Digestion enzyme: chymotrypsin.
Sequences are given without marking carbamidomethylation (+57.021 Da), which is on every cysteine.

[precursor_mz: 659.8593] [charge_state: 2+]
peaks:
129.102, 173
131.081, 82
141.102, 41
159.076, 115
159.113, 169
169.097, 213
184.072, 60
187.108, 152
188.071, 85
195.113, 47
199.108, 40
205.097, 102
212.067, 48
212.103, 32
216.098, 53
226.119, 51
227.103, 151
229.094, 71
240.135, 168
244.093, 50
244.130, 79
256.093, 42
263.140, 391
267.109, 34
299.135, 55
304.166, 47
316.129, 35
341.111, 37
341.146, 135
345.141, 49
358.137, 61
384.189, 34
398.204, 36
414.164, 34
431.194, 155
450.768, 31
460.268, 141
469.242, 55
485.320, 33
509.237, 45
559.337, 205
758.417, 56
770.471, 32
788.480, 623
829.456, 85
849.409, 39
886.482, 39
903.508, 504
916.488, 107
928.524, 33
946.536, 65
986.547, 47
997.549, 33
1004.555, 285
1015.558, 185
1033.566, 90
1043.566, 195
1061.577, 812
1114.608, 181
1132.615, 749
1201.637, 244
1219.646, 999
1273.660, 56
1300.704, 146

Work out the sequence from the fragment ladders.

The precursor's neutral mass is 1317.704 Da, given m/z 659.8593 and charge 2+.

Beginning at water plus a proton (19.018), read the y ions from the C-terminus:
y1 205.097: +186.079 = W
y2 304.166: +99.069 = V
y3 460.268: +156.102 = R
y4 559.337: +99.069 = V
y6 788.480: +229.143 = a gap, perhaps K + T
y7 903.508: +115.028 = D
y8 1004.555: +101.047 = T
y9 1061.577: +57.022 = G
y10 1132.615: +71.038 = A
y11 1219.646: +87.031 = S
Gap from the last y ion to MH+: 99.07 = V

b series, N-terminal end first, starting from the mass of a proton (1.007):
b2 187.108: +186.101 = a gap, perhaps S + V
b ion 1015.558: +828.450 = a gap (residues unknown)
From the final b ion to the whole peptide (MH+ minus water): 285.14 = a gap, perhaps E + R, or V + W

Putting the steps together: VSAGTD[229.143]VRVW. This is not a full sequence.

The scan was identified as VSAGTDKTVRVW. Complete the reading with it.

KT accounts for the 229.143 gap (calc. 229.143).
The whole peptide comes to 1317.704 Da, against 1317.704 measured.

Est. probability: 99%
Peak annotations: 131.081 int. SA-CO, 159.076 int. SA, 159.113 a2, 169.097 b2-H2O, 187.108 b2, 205.097 y1, 216.098 int. SAG, 240.135 b3-H2O, 244.130 int. DK, 304.166 y2, 345.141 int. AGTD, 398.204 b5-H2O, 460.268 y3, 485.320 int. KTVR, 559.337 y4, 770.471 y6-H2O, 788.480 y6, 886.482 y7-NH3, 903.508 y7, 986.547 y8-H2O, 997.549 b10-H2O, 1004.555 y8, 1015.558 b10, 1043.566 y9-H2O, 1061.577 y9, 1132.615 y10, 1201.637 y11-H2O, 1219.646 y11